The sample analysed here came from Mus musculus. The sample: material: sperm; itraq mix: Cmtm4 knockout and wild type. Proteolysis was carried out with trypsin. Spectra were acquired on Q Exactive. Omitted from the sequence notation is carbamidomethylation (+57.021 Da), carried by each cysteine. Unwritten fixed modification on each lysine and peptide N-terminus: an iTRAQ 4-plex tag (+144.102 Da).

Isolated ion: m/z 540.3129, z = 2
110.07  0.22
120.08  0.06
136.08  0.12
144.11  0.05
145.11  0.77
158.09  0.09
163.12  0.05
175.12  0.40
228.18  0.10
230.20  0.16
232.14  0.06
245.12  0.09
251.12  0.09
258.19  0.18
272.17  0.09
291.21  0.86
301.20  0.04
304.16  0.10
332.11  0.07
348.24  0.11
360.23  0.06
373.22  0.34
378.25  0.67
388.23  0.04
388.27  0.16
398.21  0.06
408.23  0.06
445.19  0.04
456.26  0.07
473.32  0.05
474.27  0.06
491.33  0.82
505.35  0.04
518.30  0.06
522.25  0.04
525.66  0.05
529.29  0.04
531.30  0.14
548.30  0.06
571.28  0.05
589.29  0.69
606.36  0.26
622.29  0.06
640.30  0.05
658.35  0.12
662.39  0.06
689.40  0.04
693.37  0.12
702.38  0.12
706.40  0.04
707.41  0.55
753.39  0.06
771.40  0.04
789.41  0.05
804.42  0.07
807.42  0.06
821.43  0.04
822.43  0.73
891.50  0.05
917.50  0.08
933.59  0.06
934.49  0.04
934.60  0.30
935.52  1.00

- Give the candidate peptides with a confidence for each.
  IDTDLSK
Estimated probability: 0.99

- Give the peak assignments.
  y1 at 291.21, y2 at 378.25, y3 at 491.33, y4 at 606.36, y5 at 707.41, y6 at 822.43, b1 at 258.19, b2 at 373.22, b3 at 474.27, b4 at 589.29, b5 at 702.38, b6 at 789.41, y2-H2O at 360.23, y3-H2O at 473.32, y5-H2O at 689.40, y6-H2O at 804.42, b3-H2O at 456.26, b4-H2O at 571.28, b6-H2O at 771.40, a1 at 230.20, precursor-H2O++ at 531.30, DTD internal at 332.11, DTDL internal at 445.19, whole tag at 145.11

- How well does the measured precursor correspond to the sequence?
  m/z calculated: 540.3130. Resulting error: -0.1 ppm.

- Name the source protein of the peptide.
  Succinate dehydrogenase [ubiquinone] iron-sulfur subunit, mitochondrial (Sdhb, Q9CQA3), residues 119 to 125.

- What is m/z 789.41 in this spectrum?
  m/z 789.41: b6, the first 6 residues (IDTDLS), charge 1+.